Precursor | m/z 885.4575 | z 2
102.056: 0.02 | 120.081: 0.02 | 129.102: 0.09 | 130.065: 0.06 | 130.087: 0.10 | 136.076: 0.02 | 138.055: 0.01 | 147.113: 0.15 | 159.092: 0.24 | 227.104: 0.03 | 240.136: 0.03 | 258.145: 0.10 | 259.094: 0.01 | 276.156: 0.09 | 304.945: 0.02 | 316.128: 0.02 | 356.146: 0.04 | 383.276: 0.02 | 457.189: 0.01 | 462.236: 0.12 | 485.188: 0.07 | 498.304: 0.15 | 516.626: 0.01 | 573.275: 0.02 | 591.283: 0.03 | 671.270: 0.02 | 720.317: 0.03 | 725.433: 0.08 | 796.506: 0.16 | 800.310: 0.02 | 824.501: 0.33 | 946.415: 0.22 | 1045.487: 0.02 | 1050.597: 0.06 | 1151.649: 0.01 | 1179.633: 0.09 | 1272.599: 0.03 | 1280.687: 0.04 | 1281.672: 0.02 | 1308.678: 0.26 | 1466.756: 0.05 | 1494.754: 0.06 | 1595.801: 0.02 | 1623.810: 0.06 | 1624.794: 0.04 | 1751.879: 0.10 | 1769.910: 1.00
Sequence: RILDVQVPEEEWEK (0.99)
Modifications: none | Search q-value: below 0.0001 | Protein: Dihydroxy-acid dehydratase (ilvD, P51785) | Position in protein: 510-523 | Species: Bacillus subtilis | Precursor neutral mass: 1768.900 Da | Order taken from the database: R1-L3, V5-Q6, P8-E9
Ion assignments: 147.113 y1 +K, 276.156 y2 +E, 462.236 y3 +W, 591.283 y4 +E, 720.317 y5 +E, 946.415 y7 +PE, 1045.487 y8 +V, 1272.599 y10 +VQ, 383.276 b3 +RIL, 498.304 b4 +D, 725.433 b6 +VQ, 824.501 b7 +V, 1050.597 b9 +PE, 1179.633 b10 +E, 1308.678 b11 +E, 1494.754 b12 +W, 1623.810 b13 +E, 129.102 y1-H2O, 130.087 y1-NH3, 258.145 y2-H2O, 573.275 y4-H2O, 1595.801 y13-H2O, 796.506 a7, 1151.649 a10, 1280.687 a11, 1769.910 precursor, 227.104 int PE, 259.094 int EE, 316.128 int EW, 356.146 int PEE, 485.188 int PEEE, 671.270 int PEEEW, 800.310 int PEEEWE, 102.056 Imm-E, 159.092 Imm-W

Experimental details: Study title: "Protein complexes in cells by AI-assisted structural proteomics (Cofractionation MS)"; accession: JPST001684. The sample is from Bacillus subtilis subsp. subtilis str. 168. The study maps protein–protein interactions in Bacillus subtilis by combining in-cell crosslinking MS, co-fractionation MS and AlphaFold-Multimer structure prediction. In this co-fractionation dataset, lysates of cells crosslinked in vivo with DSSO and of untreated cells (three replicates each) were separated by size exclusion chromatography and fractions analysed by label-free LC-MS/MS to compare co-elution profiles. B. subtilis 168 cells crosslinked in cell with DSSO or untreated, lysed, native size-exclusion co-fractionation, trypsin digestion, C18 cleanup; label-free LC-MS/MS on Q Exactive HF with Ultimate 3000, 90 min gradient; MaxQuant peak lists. Protein cleavage by trypsin.